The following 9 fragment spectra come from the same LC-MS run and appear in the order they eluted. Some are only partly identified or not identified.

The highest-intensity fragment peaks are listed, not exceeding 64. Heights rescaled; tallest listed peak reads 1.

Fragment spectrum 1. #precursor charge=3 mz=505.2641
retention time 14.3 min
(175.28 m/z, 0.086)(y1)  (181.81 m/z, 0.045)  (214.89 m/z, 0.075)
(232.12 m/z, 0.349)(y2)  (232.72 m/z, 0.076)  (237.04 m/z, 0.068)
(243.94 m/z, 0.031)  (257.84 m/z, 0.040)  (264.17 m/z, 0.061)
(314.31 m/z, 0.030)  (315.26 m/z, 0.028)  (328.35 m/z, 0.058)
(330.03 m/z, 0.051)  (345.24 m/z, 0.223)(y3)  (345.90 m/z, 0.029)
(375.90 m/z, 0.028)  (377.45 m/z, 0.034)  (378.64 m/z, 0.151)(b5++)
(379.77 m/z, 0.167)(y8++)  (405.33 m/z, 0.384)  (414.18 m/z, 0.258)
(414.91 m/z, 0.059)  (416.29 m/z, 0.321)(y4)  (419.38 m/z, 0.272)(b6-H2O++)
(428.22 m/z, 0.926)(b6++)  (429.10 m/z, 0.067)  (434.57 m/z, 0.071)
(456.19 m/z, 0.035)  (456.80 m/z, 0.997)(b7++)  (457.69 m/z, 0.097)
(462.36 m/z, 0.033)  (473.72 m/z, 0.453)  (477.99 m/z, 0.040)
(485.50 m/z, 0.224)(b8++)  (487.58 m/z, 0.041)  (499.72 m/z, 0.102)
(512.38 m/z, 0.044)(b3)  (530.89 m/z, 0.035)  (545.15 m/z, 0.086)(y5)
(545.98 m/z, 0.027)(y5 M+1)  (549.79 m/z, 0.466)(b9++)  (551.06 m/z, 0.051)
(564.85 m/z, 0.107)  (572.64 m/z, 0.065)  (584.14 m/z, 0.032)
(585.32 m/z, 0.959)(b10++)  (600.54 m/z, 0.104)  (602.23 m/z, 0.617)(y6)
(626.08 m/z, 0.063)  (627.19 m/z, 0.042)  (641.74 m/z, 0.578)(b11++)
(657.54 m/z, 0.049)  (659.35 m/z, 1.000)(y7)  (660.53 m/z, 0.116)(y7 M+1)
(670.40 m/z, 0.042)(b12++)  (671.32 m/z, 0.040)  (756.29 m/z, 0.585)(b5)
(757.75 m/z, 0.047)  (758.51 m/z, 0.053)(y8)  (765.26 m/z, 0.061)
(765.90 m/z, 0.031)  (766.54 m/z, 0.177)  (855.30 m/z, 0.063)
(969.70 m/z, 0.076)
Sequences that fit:
#1 (+229.16)-VNS(-18.01)DEVGGEALGR | low
#2 (+229.16)-VNSD(-18.01)EVGGEALGR | very low
The peaks do not settle the modification site.

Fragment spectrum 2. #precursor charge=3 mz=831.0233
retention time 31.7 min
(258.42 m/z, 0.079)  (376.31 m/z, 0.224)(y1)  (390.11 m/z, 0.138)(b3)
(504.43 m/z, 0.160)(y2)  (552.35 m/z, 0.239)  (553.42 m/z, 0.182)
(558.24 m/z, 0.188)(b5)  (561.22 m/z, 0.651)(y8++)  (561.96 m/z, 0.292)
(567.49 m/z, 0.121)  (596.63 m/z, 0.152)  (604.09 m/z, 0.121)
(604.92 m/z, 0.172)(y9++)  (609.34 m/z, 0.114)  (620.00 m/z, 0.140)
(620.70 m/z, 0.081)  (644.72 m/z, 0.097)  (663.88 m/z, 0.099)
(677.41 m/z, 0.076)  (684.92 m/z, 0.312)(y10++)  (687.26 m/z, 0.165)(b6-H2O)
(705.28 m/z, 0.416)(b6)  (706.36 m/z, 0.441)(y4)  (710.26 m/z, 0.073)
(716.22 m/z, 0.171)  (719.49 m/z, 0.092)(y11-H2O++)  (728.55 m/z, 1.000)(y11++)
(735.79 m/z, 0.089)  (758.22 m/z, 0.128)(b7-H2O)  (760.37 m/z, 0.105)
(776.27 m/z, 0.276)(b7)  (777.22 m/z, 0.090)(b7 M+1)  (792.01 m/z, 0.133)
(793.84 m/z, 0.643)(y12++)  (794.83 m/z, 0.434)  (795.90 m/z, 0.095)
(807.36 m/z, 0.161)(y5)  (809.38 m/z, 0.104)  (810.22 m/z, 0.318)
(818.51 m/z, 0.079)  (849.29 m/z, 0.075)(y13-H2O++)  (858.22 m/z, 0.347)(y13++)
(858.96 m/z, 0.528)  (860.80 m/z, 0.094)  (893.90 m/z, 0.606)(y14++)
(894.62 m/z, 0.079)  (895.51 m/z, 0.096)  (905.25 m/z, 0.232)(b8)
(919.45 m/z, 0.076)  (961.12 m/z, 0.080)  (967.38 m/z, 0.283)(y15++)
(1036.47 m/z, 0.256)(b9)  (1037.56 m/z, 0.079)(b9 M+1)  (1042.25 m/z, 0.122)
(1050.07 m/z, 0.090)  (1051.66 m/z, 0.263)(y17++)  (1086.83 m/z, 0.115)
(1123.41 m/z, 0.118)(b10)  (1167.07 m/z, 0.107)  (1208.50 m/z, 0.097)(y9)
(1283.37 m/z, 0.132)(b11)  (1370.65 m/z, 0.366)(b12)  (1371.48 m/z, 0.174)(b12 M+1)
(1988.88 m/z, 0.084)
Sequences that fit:
#1 TQC(+57.02)PAFAEMSC(+57.02)SPC(+57.02)GTSDQK(+229.16) | very high

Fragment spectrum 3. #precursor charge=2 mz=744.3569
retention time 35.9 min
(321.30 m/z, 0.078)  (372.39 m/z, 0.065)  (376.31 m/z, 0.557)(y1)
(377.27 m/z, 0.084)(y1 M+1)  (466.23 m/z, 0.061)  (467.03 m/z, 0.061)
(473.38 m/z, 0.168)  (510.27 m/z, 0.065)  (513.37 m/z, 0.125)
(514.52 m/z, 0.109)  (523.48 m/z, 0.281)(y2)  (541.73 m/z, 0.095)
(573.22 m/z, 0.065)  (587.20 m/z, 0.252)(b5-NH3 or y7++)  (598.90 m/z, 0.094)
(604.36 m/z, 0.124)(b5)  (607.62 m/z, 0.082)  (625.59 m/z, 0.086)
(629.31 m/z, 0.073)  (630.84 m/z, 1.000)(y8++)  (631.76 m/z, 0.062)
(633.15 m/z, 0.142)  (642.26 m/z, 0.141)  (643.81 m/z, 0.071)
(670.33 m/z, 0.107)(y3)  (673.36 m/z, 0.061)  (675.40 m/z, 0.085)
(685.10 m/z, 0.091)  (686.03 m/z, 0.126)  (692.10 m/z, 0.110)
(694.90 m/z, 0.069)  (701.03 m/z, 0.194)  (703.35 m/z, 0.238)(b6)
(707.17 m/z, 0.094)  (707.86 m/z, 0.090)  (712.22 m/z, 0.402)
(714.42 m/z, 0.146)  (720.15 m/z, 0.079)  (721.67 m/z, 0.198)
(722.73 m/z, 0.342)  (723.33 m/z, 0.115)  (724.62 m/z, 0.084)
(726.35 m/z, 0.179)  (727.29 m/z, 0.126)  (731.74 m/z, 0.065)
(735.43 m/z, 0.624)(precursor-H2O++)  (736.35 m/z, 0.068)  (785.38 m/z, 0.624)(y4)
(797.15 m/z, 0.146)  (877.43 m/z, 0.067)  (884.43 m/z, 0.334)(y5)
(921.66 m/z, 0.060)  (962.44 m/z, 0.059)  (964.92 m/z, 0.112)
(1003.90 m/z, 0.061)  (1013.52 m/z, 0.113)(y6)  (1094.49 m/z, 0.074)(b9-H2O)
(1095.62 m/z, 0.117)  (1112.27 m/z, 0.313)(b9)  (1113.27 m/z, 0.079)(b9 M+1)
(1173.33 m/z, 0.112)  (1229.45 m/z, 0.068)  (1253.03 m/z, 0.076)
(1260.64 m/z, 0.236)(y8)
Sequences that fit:
#1 NISC(+57.02)EVDM(+15.99)FK(+229.16) | very high

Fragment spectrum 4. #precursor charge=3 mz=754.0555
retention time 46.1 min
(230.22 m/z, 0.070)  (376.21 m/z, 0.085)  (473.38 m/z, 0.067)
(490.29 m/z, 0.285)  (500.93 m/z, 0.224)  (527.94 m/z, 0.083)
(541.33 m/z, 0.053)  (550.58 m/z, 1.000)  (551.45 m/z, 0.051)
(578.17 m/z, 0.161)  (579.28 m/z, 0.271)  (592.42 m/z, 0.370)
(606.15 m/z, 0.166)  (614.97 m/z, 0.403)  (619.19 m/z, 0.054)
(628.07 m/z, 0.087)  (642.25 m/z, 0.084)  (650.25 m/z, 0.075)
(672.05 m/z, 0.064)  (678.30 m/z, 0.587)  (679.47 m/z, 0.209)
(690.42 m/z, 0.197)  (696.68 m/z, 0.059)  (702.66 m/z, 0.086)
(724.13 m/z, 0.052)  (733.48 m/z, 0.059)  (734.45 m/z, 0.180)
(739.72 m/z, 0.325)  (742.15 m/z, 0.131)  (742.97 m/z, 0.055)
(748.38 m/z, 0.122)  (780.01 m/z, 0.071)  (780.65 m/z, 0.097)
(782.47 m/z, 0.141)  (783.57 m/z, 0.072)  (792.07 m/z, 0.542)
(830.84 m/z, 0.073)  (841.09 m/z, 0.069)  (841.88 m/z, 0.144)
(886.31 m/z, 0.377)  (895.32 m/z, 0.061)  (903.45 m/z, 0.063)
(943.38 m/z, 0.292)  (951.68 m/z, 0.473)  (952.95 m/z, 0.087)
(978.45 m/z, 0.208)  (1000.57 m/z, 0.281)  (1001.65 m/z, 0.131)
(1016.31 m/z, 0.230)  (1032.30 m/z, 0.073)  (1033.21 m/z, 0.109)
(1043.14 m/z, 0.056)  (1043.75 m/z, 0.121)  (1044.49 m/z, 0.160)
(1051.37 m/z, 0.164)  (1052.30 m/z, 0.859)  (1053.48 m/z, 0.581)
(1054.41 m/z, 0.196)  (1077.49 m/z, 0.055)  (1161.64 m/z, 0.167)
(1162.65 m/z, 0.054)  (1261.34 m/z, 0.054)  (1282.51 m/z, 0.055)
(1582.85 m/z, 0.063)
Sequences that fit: none found

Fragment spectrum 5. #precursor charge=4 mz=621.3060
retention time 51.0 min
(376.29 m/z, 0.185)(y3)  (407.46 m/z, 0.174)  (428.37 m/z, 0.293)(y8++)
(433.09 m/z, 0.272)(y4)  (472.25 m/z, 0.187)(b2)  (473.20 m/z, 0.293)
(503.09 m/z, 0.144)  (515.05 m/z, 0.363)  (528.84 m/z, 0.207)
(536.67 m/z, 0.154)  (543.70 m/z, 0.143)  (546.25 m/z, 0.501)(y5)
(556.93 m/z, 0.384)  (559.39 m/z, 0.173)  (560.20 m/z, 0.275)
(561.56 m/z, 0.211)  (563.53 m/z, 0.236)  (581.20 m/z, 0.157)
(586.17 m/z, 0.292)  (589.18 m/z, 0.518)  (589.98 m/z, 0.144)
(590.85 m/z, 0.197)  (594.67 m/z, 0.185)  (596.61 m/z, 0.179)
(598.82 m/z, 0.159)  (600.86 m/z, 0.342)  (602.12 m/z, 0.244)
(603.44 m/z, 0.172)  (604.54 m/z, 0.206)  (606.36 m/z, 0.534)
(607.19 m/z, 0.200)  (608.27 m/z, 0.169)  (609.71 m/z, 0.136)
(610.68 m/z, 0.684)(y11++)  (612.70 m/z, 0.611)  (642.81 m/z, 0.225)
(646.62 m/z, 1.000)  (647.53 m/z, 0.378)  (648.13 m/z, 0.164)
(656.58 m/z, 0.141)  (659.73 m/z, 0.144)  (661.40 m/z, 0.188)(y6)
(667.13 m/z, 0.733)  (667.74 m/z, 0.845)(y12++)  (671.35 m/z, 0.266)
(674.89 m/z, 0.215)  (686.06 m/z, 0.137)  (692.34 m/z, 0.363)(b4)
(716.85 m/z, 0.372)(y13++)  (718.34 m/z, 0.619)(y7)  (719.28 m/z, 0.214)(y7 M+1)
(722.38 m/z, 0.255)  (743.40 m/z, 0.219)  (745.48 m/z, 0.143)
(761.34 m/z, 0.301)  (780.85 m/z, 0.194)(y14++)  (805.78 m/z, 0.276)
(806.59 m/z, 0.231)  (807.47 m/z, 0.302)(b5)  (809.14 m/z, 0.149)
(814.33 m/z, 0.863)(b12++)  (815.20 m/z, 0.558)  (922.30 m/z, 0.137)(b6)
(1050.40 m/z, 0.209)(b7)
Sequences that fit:
#1 (+229.16)-IEGYDDQVLITEHGDLGNSR and a sodium ion in place of a proton (+21.982 Da), position not fixed by the fragments | high

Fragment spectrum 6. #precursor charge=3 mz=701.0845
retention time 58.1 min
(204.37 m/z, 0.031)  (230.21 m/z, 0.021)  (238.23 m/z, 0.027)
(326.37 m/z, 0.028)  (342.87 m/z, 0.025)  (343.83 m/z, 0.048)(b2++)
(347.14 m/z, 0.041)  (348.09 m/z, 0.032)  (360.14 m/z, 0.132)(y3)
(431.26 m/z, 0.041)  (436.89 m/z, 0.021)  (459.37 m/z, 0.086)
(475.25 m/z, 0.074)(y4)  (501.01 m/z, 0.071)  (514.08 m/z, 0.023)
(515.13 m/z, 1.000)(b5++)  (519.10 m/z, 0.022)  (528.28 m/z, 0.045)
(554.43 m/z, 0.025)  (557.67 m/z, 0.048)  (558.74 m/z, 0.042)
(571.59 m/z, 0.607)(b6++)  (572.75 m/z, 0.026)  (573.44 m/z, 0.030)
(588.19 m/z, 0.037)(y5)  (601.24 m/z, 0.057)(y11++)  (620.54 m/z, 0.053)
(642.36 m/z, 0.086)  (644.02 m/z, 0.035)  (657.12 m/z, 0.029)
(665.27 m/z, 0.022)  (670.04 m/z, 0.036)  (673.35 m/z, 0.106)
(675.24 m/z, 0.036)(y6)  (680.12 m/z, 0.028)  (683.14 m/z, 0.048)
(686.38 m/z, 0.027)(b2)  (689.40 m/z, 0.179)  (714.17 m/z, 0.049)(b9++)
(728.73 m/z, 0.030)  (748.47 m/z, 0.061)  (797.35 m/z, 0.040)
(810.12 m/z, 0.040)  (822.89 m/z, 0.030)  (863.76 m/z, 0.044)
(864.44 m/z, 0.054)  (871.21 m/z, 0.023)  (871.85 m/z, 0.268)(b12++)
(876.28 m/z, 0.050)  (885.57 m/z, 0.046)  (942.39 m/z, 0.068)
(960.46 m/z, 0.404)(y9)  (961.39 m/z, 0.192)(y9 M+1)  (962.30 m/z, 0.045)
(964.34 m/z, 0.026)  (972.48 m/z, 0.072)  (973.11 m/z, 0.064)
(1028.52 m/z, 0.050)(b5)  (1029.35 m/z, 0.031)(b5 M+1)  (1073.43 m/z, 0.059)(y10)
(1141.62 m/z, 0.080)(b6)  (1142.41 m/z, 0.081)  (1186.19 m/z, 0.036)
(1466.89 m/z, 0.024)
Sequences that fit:
#1 (+229.16)-K(+229.16)VTLQIPTSSLDANR | very high

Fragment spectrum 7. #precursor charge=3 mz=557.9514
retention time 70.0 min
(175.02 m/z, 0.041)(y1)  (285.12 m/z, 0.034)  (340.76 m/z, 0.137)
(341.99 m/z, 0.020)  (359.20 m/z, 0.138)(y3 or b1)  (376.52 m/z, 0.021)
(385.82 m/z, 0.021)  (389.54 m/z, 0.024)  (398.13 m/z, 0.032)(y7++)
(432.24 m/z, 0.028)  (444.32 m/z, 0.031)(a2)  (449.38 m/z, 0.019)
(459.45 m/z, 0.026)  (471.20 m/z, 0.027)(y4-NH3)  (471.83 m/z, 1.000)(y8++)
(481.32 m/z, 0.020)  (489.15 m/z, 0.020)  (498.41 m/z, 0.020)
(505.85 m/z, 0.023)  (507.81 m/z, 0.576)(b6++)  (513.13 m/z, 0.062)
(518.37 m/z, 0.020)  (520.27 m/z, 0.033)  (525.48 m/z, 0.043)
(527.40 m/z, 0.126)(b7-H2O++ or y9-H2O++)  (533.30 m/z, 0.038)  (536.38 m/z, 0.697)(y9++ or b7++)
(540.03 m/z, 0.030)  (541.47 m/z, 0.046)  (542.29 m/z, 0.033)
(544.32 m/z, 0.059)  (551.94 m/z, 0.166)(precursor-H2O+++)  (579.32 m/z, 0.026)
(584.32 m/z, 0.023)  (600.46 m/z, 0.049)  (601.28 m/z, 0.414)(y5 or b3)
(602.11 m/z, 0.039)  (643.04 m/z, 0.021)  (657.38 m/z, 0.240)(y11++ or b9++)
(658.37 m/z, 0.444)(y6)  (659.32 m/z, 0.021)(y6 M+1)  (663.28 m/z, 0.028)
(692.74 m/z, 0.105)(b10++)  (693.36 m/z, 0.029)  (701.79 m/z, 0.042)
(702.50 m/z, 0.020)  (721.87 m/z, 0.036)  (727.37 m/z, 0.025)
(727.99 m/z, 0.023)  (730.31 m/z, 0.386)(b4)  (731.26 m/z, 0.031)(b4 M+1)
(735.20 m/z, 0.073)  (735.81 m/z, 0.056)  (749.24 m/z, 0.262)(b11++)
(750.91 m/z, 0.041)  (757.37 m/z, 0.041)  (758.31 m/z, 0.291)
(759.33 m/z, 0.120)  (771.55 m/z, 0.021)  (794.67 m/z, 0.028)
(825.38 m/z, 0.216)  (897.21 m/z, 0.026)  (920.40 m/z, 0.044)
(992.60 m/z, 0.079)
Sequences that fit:
#1 (+229.16)-EIEEFDGLEALR, carrying a sodium ion in place of a proton (+21.982 Da) at an undetermined site | high

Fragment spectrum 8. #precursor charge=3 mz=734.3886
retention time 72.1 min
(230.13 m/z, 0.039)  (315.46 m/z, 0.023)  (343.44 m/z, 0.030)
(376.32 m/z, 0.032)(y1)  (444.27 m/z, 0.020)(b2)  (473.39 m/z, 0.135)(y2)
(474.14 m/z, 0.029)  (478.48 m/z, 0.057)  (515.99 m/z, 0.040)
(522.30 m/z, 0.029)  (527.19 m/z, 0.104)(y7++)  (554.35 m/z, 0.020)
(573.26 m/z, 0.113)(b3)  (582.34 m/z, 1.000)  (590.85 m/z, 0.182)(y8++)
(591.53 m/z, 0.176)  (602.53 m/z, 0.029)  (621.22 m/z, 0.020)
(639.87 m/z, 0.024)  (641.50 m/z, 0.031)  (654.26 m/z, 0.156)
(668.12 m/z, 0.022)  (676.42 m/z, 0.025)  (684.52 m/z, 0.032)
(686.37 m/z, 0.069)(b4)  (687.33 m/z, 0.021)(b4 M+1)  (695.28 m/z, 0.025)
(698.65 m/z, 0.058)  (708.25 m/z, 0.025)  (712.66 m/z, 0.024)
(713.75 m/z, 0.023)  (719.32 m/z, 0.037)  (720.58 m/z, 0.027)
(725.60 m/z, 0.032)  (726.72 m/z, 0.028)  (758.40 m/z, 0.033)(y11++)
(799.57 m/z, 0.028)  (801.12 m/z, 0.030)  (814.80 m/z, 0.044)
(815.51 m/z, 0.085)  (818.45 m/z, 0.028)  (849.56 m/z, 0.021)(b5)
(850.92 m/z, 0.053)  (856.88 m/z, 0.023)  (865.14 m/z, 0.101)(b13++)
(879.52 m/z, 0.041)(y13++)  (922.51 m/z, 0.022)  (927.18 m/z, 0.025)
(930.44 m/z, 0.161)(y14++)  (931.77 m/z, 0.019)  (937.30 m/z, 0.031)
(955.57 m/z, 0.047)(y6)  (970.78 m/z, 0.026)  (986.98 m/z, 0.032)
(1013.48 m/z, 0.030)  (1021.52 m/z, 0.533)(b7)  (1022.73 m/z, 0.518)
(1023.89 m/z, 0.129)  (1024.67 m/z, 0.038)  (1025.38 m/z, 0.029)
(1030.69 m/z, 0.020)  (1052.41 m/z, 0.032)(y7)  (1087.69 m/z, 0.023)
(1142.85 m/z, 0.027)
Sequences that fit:
#1 (+229.16)-LTELYGDQPPFSEPK(+229.16) and a sodium ion in place of a proton (+21.982 Da), position not fixed by the fragments | high

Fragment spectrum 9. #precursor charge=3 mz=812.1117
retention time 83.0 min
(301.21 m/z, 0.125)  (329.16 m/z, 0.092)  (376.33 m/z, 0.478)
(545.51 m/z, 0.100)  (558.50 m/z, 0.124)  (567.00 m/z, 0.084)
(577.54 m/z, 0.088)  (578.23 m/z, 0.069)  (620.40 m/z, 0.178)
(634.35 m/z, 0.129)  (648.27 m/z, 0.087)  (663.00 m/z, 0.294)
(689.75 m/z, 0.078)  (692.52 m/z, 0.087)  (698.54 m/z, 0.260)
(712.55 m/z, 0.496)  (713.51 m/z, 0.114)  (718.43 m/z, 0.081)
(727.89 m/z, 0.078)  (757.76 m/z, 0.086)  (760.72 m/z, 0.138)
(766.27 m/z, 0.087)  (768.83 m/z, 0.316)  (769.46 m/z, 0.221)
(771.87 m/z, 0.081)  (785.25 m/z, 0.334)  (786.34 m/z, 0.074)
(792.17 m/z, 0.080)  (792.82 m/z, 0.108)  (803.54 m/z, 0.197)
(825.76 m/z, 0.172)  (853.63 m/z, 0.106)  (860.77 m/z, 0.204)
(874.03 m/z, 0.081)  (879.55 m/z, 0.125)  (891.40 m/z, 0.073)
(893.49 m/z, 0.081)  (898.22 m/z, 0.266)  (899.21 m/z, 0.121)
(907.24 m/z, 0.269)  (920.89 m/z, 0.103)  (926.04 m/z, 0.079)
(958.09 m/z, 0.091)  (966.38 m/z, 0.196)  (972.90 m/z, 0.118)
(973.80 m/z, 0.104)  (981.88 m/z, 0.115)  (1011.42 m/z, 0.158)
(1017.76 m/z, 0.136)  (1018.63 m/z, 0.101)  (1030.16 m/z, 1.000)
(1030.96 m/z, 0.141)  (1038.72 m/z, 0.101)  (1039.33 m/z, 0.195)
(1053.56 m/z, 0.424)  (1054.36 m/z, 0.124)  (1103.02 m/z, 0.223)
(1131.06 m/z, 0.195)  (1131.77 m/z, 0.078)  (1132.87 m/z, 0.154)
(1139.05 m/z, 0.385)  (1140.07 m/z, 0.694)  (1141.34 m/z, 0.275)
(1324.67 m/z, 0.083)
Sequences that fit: unknown

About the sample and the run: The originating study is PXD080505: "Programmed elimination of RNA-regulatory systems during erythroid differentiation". The study covers Homo sapiens and Mus musculus. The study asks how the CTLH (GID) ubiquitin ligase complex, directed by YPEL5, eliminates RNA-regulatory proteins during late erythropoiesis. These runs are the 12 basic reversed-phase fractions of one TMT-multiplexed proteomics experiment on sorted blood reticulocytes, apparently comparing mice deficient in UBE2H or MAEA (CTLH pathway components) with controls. Sample details: material: sorted blood reticulocytes; method: TMT multiplexed, SPS-MS3 with FAIMS; fraction: BPRP fraction 06. The proteins underwent trypsin digestion. The peptide ions were fragmented by CID. Fragments were measured at unit resolution, so match them within 0.5 m/z.